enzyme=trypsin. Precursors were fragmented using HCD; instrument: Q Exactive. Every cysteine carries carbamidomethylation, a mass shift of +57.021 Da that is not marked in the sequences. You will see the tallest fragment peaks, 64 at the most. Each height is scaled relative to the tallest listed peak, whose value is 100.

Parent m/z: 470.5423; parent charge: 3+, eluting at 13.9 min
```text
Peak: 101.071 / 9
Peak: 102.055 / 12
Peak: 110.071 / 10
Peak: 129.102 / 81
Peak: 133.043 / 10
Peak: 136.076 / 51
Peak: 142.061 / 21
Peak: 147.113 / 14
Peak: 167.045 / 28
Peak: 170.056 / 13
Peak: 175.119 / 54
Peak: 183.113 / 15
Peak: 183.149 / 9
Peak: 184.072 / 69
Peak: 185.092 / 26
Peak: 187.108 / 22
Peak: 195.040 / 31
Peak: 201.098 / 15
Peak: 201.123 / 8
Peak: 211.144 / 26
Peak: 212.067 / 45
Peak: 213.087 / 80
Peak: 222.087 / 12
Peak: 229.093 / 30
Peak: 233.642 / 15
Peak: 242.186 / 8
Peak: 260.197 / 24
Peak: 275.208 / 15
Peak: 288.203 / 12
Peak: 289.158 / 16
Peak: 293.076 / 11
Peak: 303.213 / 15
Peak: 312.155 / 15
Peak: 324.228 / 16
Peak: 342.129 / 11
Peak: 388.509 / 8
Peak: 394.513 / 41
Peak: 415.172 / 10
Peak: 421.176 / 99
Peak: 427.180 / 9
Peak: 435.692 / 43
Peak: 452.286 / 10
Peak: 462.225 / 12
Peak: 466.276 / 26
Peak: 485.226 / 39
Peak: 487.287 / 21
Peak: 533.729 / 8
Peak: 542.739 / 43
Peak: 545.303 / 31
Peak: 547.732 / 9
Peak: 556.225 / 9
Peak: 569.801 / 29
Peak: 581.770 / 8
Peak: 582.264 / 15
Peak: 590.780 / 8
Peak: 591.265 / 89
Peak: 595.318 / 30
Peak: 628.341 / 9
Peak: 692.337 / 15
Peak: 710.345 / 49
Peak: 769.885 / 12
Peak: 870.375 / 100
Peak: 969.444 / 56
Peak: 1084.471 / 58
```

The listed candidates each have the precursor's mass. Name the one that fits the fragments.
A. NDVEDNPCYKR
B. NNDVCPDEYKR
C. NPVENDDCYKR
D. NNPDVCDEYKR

Final answer: D, NNPDVCDEYKR. How many b and y ions match? 5 for A, 8 for B, 4 for C and 14 for D.

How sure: 99%
Fragment matches: 102.055 imm(E), 133.043 imm(C(cam)), 136.076 imm(Y), 175.119 y1+, 185.092 int. PD-CO, 201.098 a2+, 212.067 b2-NH3+, 213.087 int. PD, 229.093 b2+, 233.642 y3++, 289.158 y4-H2O++, 303.213 y2+, 312.155 int. PDV, 394.513 y9+++, 427.180 y6-NH3++, 435.692 y6++, 466.276 y3+, 485.226 y7++, 533.729 y8-H2O++, 542.739 y8++, 582.264 y9-H2O++, 591.265 y9++, 595.318 y4+, 692.337 y5-H2O+, 710.345 y5+, 870.375 y6+, 969.444 y7+, 1084.471 y8+